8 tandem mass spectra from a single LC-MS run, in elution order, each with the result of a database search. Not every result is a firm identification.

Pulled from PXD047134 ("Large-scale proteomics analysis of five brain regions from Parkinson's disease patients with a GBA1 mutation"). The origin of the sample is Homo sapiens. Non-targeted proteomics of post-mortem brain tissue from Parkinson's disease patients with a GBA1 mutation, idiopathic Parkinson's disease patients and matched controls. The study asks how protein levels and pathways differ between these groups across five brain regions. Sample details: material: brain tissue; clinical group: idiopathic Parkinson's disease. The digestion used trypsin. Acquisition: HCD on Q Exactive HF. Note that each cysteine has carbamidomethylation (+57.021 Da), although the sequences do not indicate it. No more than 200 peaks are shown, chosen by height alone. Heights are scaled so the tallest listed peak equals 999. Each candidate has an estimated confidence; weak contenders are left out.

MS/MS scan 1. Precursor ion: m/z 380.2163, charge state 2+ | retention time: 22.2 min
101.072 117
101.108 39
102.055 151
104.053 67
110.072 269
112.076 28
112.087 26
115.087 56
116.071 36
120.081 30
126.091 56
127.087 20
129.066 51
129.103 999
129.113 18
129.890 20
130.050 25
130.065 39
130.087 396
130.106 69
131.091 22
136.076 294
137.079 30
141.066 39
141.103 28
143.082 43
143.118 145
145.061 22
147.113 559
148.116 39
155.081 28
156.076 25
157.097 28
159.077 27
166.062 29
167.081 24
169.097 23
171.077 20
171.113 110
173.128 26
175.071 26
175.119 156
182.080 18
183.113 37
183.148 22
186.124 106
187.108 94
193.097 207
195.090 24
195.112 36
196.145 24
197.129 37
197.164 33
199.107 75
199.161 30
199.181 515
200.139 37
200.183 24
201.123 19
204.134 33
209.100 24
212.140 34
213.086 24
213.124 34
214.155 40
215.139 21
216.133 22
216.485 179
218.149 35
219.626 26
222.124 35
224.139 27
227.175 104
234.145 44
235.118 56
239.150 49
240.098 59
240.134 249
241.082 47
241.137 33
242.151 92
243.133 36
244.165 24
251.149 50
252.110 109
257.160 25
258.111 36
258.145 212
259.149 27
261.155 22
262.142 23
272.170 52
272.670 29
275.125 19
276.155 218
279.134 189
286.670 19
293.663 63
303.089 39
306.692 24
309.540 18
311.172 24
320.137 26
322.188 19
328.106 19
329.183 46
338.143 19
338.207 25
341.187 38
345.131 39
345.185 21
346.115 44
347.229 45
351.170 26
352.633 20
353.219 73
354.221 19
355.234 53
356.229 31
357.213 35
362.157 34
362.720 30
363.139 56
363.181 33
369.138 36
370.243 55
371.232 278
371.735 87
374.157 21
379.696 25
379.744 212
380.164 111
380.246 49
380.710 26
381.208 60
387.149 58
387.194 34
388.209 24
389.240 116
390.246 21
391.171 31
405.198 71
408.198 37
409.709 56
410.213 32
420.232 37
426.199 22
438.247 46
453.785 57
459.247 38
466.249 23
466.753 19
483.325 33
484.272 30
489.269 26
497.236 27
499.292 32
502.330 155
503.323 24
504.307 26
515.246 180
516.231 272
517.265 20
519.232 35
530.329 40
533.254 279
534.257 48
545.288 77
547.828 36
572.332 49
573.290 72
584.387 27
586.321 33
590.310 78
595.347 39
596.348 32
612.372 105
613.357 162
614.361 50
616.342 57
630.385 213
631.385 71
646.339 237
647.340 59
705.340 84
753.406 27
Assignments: 147.113 is y(1), 276.155 is y(2), 405.198 is y(3), 533.254 is y(5), 646.339 is y(6), 227.175 is b(2), 355.234 is b(4), 484.272 is b(5), 129.103 is y(1)-H2O, 130.087 is y(1)-NH3, 258.145 is y(2)-H2O, 515.246 is y(5)-H2O, 516.231 is y(5)-NH3, 199.181 is a(2), 242.151 is LGA internal, 387.149 is GAEE internal, 101.108 is imm. K, 102.055 is imm. E, 131.091 is y(1)-NH3 13C, 148.116 is y(1) 13C, 200.183 is a(2) 13C, 259.149 is y(2)-H2O 13C, 534.257 is y(5) 13C, 647.340 is y(6) 13C
Best hit: LLGAEEK
Reliability: likely
Next best: LIGAEEK (unlikely)
Apparently also in the isolation window: KAGLLEK, charge 2, m/z 379.74; its peaks: 200.139 is b(2), 257.160 is b(3), 370.243 is b(4), 389.240 is y(3), 483.325 is b(5), 612.372 is b(6), 630.385 is y(6)

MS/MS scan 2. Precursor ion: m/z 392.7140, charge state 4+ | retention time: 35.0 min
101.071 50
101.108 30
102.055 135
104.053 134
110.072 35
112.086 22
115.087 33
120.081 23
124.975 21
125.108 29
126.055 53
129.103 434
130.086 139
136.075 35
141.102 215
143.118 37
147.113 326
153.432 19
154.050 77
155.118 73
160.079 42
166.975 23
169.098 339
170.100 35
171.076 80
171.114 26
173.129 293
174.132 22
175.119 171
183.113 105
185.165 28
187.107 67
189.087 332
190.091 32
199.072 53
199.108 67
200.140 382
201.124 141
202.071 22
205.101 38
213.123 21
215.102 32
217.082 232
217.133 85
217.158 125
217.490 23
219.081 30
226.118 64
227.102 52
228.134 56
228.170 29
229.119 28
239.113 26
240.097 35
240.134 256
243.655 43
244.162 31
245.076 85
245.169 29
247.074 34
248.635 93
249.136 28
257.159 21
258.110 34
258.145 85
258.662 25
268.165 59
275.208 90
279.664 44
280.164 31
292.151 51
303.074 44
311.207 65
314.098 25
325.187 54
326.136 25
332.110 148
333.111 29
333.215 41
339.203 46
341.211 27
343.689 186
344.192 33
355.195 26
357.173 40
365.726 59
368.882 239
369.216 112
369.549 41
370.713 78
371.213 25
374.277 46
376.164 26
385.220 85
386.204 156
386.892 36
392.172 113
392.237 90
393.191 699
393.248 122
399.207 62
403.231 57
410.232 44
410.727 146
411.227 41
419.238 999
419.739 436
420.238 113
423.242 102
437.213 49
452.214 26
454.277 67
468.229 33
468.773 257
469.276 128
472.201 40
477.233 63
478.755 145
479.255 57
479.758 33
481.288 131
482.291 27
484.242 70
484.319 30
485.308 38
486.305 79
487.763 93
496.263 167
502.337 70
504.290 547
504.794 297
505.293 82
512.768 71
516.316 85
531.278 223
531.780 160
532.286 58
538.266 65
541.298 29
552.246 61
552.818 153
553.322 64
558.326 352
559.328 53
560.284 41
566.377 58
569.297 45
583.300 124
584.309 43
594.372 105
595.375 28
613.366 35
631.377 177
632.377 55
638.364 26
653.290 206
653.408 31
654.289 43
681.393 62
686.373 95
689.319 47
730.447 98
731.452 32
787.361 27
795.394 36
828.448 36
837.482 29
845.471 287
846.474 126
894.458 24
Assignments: -
Best hit: none found
Part of the spectrum fits: LSEDVEQVKK, charge 3, m/z 392.22; its peaks: 147.113 is y(1), 201.124 is b(2), 275.208 is y(2), 374.277 is y(3), 502.337 is y(4), 631.377 is y(5), 730.447 is y(6), 845.471 is y(7)

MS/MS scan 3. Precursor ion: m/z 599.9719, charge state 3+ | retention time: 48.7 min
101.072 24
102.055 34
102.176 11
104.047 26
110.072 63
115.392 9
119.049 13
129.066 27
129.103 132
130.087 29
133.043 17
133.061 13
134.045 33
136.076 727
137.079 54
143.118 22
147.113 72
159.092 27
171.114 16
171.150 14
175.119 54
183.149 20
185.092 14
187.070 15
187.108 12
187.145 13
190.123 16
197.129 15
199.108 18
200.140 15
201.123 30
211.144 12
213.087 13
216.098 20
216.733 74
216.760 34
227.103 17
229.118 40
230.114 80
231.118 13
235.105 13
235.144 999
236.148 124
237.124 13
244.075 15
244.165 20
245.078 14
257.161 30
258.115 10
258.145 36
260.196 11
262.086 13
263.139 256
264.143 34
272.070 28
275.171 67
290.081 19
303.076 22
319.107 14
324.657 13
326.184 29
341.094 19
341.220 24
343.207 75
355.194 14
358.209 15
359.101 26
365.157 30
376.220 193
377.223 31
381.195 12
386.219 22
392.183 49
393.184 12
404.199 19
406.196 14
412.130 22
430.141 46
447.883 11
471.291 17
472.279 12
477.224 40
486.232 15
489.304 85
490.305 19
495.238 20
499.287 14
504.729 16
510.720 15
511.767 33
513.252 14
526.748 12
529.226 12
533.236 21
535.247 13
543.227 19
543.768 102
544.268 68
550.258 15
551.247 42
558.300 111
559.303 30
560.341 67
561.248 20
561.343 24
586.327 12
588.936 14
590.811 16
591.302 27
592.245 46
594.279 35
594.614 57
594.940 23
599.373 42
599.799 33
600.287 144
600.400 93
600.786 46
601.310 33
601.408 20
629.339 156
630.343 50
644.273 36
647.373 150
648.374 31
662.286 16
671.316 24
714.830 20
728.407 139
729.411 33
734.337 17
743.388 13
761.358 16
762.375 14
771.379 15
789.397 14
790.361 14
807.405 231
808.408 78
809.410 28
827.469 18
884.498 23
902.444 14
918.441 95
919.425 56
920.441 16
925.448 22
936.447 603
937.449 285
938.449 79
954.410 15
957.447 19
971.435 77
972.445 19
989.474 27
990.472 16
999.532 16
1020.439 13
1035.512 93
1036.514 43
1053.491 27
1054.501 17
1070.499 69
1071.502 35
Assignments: 175.119 is y(1), 343.207 is y(3), 558.300 is y(5), 629.339 is y(6), 728.407 is y(7), 827.469 is y(8), 884.498 is y(9), 999.532 is y(10), 200.140 is b(2), 386.219 is b(3), 671.316 is b(6), 971.435 is b(9), 1070.499 is b(10), 326.184 is y(3)-NH3, 954.410 is b(9)-NH3, 1053.491 is b(10)-NH3, 526.748 is b(10)-H2O++, 101.072 is imm. Q, 159.092 is imm. W, 559.303 is y(5) 13C, 630.343 is y(6) 13C, 729.411 is y(7) 13C, 972.445 is b(9) 13C, 1054.501 is b(10)-NH3 13C, 1071.502 is b(10) 13C
Best hit: KAWGNNQDGVVASQPAR
Reliability: probable
Apparently also in the isolation window: YVECSALTQK, charge 2, m/z 599.79; its peaks: 147.113 is y(1), 263.139 is b(2), 275.171 is y(2), 376.220 is y(3), 392.183 is b(3), 489.304 is y(4), 560.341 is y(5), 647.373 is y(6), 807.405 is y(7), 936.447 is y(8), 1035.512 is y(9)

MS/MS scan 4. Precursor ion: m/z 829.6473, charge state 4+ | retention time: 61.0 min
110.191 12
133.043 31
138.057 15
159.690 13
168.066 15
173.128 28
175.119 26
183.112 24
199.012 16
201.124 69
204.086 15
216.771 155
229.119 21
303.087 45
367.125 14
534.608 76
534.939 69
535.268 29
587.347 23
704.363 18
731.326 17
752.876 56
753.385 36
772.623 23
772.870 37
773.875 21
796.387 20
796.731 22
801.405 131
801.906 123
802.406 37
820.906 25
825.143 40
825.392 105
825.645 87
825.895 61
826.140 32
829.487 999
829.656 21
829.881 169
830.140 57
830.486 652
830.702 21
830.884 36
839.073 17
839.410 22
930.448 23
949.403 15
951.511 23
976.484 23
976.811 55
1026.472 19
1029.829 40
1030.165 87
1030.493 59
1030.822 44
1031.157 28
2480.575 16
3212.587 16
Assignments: 175.119 is y(1), 704.363 is y(14)++, 752.876 is y(15)++, 801.405 is y(16)++, 534.608 is y(16)+++, 976.484 is y(28)+++, 1029.829 is y(29)+++, 772.623 is y(29)++++, 229.119 is b(2), 930.448 is b(8), 201.124 is a(2), 825.143 is precursor-H2O++++, 825.392 is precursor-NH3++++, 133.043 is imm. C(cam), 534.939 is y(16)+++ 13C, 535.268 is y(16)+++ 13C2, 772.870 is y(29)++++ 13C, 801.906 is y(16)++ 13C, 802.406 is y(16)++ 13C2, 825.645 is precursor-NH3++++ 13C, 825.895 is precursor-NH3++++ 13C2, 826.140 is precursor-NH3++++ 13C3, 976.811 is y(28)+++ 13C, 1030.165 is y(29)+++ 13C, 1030.493 is y(29)+++ 13C2, 1030.822 is y(29)+++ 13C3
Best hit: EVCGDQIKGPDKEEEPPAAASHGQGWRPGGR
Reliability: possible

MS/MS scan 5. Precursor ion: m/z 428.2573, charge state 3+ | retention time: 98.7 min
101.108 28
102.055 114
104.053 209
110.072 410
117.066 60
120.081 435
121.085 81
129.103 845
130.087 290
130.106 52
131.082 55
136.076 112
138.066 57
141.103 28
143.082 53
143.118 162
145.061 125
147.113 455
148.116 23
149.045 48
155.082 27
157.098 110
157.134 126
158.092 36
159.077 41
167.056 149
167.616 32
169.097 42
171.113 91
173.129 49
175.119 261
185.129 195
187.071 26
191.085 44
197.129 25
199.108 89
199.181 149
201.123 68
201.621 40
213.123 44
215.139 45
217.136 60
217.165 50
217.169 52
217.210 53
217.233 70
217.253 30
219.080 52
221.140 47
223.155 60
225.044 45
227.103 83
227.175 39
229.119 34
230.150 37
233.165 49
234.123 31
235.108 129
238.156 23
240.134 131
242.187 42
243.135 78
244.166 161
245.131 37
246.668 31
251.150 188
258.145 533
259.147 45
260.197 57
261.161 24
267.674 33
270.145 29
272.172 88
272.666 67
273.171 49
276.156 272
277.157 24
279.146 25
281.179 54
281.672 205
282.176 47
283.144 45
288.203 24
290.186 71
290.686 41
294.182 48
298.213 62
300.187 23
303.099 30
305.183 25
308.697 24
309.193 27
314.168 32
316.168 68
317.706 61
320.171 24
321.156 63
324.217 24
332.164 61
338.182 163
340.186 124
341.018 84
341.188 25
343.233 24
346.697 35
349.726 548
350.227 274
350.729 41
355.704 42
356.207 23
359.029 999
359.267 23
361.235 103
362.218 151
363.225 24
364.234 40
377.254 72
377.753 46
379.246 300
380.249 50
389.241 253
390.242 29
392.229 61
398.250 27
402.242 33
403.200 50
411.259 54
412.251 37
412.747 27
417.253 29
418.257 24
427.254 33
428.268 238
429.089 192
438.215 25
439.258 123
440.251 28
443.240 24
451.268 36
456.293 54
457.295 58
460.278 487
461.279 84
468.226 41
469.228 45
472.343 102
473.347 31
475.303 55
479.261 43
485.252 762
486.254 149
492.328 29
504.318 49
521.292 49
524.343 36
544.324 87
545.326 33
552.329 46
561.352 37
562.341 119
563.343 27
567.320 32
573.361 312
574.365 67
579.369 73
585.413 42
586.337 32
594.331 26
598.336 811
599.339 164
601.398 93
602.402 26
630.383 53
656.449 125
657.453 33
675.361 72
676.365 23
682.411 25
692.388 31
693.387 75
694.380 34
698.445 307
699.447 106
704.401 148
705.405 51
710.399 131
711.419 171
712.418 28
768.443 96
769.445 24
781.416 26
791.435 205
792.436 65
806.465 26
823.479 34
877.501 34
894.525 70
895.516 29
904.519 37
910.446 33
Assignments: 147.113 is y(1), 276.156 is y(2), 389.241 is y(3), 460.278 is y(4), 573.361 is y(5), 704.401 is y(6), 791.435 is y(7), 904.519 is y(8), 521.292 is y(9)++, 242.187 is b(2), 379.246 is b(3), 492.328 is b(4), 246.668 is b(4)++, 290.186 is b(5)++, 710.399 is b(6), 355.704 is b(6)++, 823.479 is b(7), 412.251 is b(7)++, 894.525 is b(8), 129.103 is y(1)-H2O, 130.087 is y(1)-NH3, 258.145 is y(2)-H2O, 361.235 is b(3)-H2O, 362.218 is b(3)-NH3, 475.303 is b(4)-NH3, 238.156 is b(4)-NH3++, 561.352 is b(5)-H2O, 562.341 is b(5)-NH3, 281.179 is b(5)-H2O++, 281.672 is b(5)-NH3++, 692.388 is b(6)-H2O, 346.697 is b(6)-H2O++, 806.465 is b(7)-NH3, 877.501 is b(8)-NH3, 101.108 is a(1), 682.411 is a(6), 298.213 is LAL internal, 316.168 is MLA internal, 320.171 is HIS-H2O internal, 332.164 is ISM internal, 338.182 is HIS internal, 364.234 is LHI internal, 403.200 is SMLA internal, 427.254 is LALE internal, 451.268 is LHIS internal, 102.055 is imm. E, 104.053 is imm. M, 110.072 is imm. H, 130.106 is y(1)-H2O 13C, 148.116 is y(1) 13C, 259.147 is y(2)-H2O 13C, 277.157 is y(2) 13C, 282.176 is b(5)-NH3++ 13C, 290.686 is b(5)++ 13C, 356.207 is b(6)++ 13C, 363.225 is b(3)-NH3 13C, 380.249 is b(3) 13C, 390.242 is y(3) 13C, 461.279 is y(4) 13C, 563.343 is b(5)-NH3 13C, 574.365 is y(5) 13C, 705.405 is y(6) 13C, 792.436 is y(7) 13C
Best hit: KLHISMLALEK
Reliability: confident

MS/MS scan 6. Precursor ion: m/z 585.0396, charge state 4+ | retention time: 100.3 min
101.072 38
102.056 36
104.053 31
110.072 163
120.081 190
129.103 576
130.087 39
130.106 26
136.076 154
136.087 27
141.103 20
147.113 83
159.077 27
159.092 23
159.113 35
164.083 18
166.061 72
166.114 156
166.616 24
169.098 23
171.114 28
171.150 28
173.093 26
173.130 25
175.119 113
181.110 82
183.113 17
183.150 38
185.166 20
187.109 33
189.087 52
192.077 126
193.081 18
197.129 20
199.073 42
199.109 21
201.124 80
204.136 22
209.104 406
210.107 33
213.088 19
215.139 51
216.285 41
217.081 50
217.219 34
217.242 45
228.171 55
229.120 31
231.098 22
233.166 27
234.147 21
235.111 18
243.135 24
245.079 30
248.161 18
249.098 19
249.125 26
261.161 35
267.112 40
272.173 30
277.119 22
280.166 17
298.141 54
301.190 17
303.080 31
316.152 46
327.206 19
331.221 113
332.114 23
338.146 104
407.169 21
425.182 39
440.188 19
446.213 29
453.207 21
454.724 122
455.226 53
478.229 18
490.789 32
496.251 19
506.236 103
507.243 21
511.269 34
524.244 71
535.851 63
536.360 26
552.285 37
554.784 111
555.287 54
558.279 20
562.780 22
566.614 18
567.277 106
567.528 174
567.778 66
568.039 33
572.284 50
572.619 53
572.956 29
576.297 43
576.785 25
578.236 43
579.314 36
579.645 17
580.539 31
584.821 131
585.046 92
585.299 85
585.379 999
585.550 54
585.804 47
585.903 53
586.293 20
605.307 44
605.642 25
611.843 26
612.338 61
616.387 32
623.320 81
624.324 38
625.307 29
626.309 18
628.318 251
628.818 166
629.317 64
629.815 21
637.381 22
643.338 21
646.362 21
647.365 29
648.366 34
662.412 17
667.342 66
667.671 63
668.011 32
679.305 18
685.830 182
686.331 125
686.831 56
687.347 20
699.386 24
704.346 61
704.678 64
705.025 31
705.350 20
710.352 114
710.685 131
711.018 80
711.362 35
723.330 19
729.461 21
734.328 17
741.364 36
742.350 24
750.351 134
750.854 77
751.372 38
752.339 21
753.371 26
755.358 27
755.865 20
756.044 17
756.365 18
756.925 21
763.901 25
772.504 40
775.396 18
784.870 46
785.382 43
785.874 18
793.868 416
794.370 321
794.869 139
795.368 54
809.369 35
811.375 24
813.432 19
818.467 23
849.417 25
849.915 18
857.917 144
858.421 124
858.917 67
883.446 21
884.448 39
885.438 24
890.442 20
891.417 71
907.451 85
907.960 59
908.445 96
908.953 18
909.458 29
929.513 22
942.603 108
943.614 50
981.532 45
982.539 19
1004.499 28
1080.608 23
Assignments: 175.119 is y(1), 331.221 is y(2), 166.114 is y(2)++, 908.445 is y(7), 454.724 is y(7)++, 511.269 is y(8)++, 554.784 is y(9)++, 628.318 is y(10)++, 685.830 is y(11)++, 750.351 is y(12)++, 793.868 is y(13)++, 857.917 is y(14)++, 572.284 is y(14)+++, 907.451 is y(15)++, 605.307 is y(15)+++, 667.342 is y(17)+++, 710.352 is y(18)+++, 756.044 is y(19)+++, 567.277 is y(19)++++, 209.104 is b(2), 338.146 is b(3), 425.182 is b(4), 524.244 is b(5), 623.320 is b(6), 723.330 is y(5)-NH3, 890.442 is y(7)-H2O, 891.417 is y(7)-NH3, 446.213 is y(7)-NH3++, 1004.499 is y(8)-NH3, 784.870 is y(13)-H2O++, 407.169 is b(4)-H2O, 506.236 is b(5)-H2O, 755.358 is b(14)-NH3++, 181.110 is a(2), 496.251 is a(5), 580.539 is precursor-H2O++++, 141.103 is PA-CO internal, 159.113 is SV-CO internal, 169.098 is PA internal, 173.130 is SL-CO internal, 183.113 is SL-H2O internal, 187.109 is SV internal, 189.087 is ES-CO internal, 199.073 is ES-H2O internal, 201.124 is SL internal, 217.081 is ES internal, 228.171 is VK internal, 245.079 is ED internal, 249.098 is HE-H2O internal, 267.112 is HE internal, 298.141 is ESV-H2O internal, 316.152 is ESV internal, 734.328 is PAYMDR internal, 102.056 is imm. E, 104.053 is imm. M, 110.072 is imm. H, 120.081 is imm. F, 136.076 is imm. Y, 166.616 is y(2)++ 13C, 210.107 is b(2) 13C, 455.226 is y(7)++ 13C, 507.243 is b(5)-H2O 13C, 555.287 is y(9)++ 13C, 567.528 is y(19)++++ 13C, 567.778 is y(19)++++ 13C2, 572.619 is y(14)+++ 13C, 572.956 is y(14)+++ 13C2, 605.642 is y(15)+++ 13C, 624.324 is b(6) 13C, 628.818 is y(10)++ 13C, 629.317 is y(10)++ 13C2, 629.815 is y(10)++ 13C3, 667.671 is y(17)+++ 13C, 668.011 is y(17)+++ 13C2, 686.331 is y(11)++ 13C, 686.831 is y(11)++ 13C2, 710.685 is y(18)+++ 13C, 711.018 is y(18)+++ 13C2, 750.854 is y(12)++ 13C, 755.865 is b(14)-NH3++ 13C, 756.365 is b(14)-NH3++ 13C2, 794.370 is y(13)++ 13C, 794.869 is y(13)++ 13C2, 795.368 is y(13)++ 13C3, 858.421 is y(14)++ 13C, 858.917 is y(14)++ 13C2, 907.960 is y(15)++ 13C
Best hit: AHESVVKSEDFSLPAYMDRR
Reliability: confident

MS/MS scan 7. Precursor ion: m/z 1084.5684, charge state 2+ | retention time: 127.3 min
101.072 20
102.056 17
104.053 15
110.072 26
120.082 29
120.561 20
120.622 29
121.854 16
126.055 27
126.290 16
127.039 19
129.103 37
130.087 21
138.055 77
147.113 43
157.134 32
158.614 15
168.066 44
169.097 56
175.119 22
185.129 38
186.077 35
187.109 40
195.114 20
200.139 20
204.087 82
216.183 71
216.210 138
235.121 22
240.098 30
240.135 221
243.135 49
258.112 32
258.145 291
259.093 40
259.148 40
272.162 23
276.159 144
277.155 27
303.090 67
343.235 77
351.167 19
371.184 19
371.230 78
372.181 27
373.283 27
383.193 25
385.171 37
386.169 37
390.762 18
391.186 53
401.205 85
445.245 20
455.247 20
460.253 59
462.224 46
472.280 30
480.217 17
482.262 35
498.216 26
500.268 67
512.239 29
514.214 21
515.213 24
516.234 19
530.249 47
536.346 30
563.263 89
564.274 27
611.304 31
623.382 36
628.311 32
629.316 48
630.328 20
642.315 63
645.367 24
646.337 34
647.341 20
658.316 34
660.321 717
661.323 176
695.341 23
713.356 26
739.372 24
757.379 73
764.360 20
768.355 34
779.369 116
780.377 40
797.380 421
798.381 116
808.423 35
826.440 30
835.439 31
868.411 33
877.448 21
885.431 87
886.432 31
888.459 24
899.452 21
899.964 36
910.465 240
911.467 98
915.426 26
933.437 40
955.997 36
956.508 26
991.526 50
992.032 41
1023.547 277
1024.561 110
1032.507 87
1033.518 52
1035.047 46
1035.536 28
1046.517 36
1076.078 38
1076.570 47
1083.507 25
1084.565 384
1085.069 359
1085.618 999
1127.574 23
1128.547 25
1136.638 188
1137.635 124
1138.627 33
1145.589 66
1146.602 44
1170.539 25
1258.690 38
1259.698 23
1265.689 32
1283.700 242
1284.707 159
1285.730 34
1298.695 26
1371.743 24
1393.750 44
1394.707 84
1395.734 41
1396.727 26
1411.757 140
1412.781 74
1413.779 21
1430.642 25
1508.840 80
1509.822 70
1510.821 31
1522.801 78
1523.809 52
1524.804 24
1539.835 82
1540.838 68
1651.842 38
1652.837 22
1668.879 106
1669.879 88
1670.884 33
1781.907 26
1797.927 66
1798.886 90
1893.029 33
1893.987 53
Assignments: 147.113 is y(1), 276.159 is y(2), 391.186 is y(3), 462.224 is y(4), 563.263 is y(5), 660.321 is y(6), 797.380 is y(7), 910.465 is y(8), 1023.547 is y(9), 1136.638 is y(10), 1283.700 is y(11), 1411.757 is y(12), 1539.835 is y(13), 1668.879 is y(14), 1797.927 is y(15), 899.452 is y(15)++, 955.997 is y(16)++, 991.526 is y(17)++, 1035.047 is y(18)++, 187.109 is b(2), 258.145 is b(3), 371.230 is b(4), 500.268 is b(5), 629.316 is b(6), 757.379 is b(7), 885.431 is b(8), 1032.507 is b(9), 1145.589 is b(10), 1258.690 is b(11), 1371.743 is b(12), 1508.840 is b(13), 129.103 is y(1)-H2O, 130.087 is y(1)-NH3, 642.315 is y(6)-H2O, 779.369 is y(7)-H2O, 1265.689 is y(11)-H2O, 1393.750 is y(12)-H2O, 1394.707 is y(12)-NH3, 1522.801 is y(13)-NH3, 1651.842 is y(14)-NH3, 826.440 is y(14)-NH3++, 1893.987 is y(16)-NH3, 169.097 is b(2)-H2O, 240.135 is b(3)-H2O, 482.262 is b(5)-H2O, 611.304 is b(6)-H2O, 739.372 is b(7)-H2O, 868.411 is b(8)-NH3, 1127.574 is b(10)-H2O, 1128.547 is b(10)-NH3, 343.235 is a(4), 472.280 is a(5), 1076.078 is precursor-NH3++, 1084.565 is precursor++, 157.134 is AL-CO internal, 185.129 is AL internal, 235.121 is HP internal, 243.135 is LE internal, 259.093 is EE internal, 272.162 is SAL internal, 372.181 is LEE internal, 385.171 is PTAD internal, 386.169 is EQQ internal, 401.205 is SALE internal, 514.214 is PTADE internal, 515.213 is EEQQ internal, 101.072 is imm. Q, 102.056 is imm. E, 110.072 is imm. H, 120.082 is imm. F, 259.148 is b(3) 13C, 661.323 is y(6) 13C, 780.377 is y(7)-H2O 13C, 798.381 is y(7) 13C, 886.432 is b(8) 13C, 911.467 is y(8) 13C, 992.032 is y(17)++ 13C, 1033.518 is b(9) 13C, 1085.069 is precursor++ 13C, 1137.635 is y(10) 13C, 1146.602 is b(10) 13C, 1259.698 is b(11) 13C, 1284.707 is y(11) 13C, 1523.809 is y(13)-NH3 13C, 1524.804 is y(13)-NH3 13C2, 1540.838 is y(13) 13C, 1652.837 is y(14)-NH3 13C, 1669.879 is y(14) 13C, 1670.884 is y(14) 13C2
Best hit: VSALEEQQFLIIHPTADEK
Reliability: confident

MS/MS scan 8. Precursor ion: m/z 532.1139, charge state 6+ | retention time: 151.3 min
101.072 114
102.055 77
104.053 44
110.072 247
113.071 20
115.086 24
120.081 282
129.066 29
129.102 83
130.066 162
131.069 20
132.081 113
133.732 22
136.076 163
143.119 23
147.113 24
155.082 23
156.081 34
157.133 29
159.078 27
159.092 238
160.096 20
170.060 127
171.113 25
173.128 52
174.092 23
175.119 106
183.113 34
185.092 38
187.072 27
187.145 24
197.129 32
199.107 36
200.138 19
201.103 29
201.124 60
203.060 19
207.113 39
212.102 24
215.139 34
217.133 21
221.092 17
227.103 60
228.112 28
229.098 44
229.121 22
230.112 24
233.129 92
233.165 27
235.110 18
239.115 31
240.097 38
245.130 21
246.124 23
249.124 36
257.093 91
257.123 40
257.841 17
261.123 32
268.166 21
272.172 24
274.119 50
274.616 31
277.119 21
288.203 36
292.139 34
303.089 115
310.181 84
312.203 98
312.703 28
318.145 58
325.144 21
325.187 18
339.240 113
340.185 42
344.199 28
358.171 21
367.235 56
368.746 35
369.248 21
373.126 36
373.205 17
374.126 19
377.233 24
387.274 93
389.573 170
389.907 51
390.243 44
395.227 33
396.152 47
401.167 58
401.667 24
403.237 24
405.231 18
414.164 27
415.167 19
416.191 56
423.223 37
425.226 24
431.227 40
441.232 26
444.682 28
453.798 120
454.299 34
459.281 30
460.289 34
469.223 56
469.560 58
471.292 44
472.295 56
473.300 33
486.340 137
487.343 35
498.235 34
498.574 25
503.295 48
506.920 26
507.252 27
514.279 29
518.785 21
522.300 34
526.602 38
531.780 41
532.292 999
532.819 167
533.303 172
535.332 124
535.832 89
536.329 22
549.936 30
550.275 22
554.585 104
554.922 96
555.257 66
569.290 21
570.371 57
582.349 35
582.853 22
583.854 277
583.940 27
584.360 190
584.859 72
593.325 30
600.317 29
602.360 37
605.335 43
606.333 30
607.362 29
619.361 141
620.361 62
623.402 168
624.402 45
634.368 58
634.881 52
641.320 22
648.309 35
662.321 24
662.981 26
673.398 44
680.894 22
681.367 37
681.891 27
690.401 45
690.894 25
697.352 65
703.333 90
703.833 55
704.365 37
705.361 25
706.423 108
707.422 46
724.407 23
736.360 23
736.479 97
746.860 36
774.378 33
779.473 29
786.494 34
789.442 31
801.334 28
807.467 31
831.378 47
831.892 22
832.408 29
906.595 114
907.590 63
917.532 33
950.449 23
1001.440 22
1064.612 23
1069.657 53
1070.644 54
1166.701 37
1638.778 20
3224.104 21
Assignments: 175.119 is y(1), 288.203 is y(2), 387.274 is y(3), 486.340 is y(4), 623.402 is y(5), 312.203 is y(5)++, 736.479 is y(6), 368.746 is y(6)++, 906.595 is y(8), 453.798 is y(8)++, 1069.657 is y(9), 535.332 is y(9)++, 1166.701 is y(10), 583.854 is y(10)++, 389.573 is y(10)+++, 634.368 is y(11)++, 274.119 is b(2), 690.401 is y(12)-NH3++, 831.378 is b(15)-NH3++, 246.124 is a(2), 292.139 is PGH internal, 318.145 is PYG internal, 431.227 is PYGL internal, 441.232 is IETP internal, 101.072 is imm. Q, 102.055 is imm. E, 110.072 is imm. H, 136.076 is imm. Y, 159.092 is imm. W, 160.096 is imm. W 13C, 312.703 is y(5)++ 13C, 369.248 is y(6)++ 13C, 389.907 is y(10)+++ 13C, 390.243 is y(10)+++ 13C2, 454.299 is y(8)++ 13C, 487.343 is y(4) 13C, 535.832 is y(9)++ 13C, 536.329 is y(9)++ 13C2, 584.360 is y(10)++ 13C, 584.859 is y(10)++ 13C2, 624.402 is y(5) 13C, 907.590 is y(8) 13C
Best hit: WSPGHLLSPGHQEHDIETPYGLLHVVIR
Reliability: probable